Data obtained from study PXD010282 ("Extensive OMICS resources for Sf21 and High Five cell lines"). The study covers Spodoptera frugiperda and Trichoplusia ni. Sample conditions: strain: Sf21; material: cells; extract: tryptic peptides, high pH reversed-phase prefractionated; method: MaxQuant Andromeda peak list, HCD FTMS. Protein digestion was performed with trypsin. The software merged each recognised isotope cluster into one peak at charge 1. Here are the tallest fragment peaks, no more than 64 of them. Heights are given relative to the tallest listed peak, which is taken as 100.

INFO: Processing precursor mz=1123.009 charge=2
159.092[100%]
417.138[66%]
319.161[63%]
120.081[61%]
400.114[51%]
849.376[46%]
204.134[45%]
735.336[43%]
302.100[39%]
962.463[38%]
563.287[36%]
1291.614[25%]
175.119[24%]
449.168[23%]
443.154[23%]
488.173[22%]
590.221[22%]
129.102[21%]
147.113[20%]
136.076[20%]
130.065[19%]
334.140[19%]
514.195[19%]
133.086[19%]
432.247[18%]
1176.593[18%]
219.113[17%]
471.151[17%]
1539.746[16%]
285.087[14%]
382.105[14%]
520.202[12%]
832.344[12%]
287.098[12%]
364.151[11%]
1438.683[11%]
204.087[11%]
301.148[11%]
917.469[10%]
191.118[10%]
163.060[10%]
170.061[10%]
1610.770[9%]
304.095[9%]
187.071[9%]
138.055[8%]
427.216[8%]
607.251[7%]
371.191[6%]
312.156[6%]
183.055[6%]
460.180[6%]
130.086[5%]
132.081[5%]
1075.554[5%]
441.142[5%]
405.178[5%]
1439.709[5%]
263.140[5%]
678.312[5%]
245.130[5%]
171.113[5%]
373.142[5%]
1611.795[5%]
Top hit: WDDAFATFDTLLNGDMIDGK [0.99]
Modifications: none | Chemical formula: C100H145N23O34S | Order not shown by the fragments: W1-D3
Peak labels: imm F = 120.08, y1-H2O = 129.10, y1-NH3 = 130.09, y1 = 147.11, imm W = 159.09, int(DA) = 187.07, int(AF-CO) = 191.12, y2 = 204.13, int(AF) = 219.11, int(MI) = 245.13, int(NGD) = 287.10, y3-H2O = 301.15, int(DDA) = 302.10, int(GDM) = 304.10, y3 = 319.16, int(DAF) = 334.14, int(TFD) = 364.15, int(DAFA) = 405.18, b3 = 417.14, y4 = 432.25, int(DDAF) = 449.17, a4 = 460.18, b4 = 488.17, y5 = 563.29, y6 = 678.31, y7 = 735.34, y8-NH3 = 832.34, y8 = 849.38, y9 = 962.46, y10 = 1075.55, y11 = 1176.59, y12 = 1291.61, y13 = 1438.68, y14 = 1539.75, y15 = 1610.77